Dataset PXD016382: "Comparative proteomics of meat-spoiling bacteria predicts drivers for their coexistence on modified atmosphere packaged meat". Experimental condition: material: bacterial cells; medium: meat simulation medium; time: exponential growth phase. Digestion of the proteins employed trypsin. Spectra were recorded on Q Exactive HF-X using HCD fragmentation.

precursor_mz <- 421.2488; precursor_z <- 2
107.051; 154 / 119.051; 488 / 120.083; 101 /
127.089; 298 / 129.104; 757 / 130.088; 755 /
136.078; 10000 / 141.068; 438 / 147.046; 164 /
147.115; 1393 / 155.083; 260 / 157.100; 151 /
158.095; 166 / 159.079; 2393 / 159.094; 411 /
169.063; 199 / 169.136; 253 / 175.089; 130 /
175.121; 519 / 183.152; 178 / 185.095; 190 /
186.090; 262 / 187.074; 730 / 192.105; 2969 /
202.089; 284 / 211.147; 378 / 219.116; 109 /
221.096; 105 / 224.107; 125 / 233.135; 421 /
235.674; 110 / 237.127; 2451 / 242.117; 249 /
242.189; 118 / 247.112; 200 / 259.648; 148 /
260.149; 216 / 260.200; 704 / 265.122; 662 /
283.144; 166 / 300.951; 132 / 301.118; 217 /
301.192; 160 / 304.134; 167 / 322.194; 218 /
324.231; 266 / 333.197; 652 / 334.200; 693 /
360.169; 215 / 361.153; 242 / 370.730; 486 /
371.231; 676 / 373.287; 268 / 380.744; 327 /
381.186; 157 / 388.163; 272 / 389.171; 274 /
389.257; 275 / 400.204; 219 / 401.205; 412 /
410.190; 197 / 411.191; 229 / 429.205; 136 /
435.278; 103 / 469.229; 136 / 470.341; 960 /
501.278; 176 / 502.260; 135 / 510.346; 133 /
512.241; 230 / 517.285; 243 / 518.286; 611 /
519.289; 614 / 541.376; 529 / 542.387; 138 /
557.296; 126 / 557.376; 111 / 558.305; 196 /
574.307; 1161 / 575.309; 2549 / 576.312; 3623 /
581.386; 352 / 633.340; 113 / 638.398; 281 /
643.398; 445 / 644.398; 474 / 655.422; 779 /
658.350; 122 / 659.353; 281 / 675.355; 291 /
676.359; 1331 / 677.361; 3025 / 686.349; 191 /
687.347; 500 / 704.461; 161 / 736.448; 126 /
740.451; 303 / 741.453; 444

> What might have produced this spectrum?
#1 DANAPILK (confident, 99%)

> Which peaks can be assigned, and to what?
129.104	y1-H2O
130.088	y1-NH3
147.115	y1
159.079	a2
169.063	b2-H2O
187.074	b2
235.674	y4²⁺
242.189	y2-H2O
260.200	y2
283.144	int(NAP)
301.118	b3
324.231	int(PIL)
373.287	y3
470.341	y4
541.376	y5
638.398	y6-NH3
655.422	y6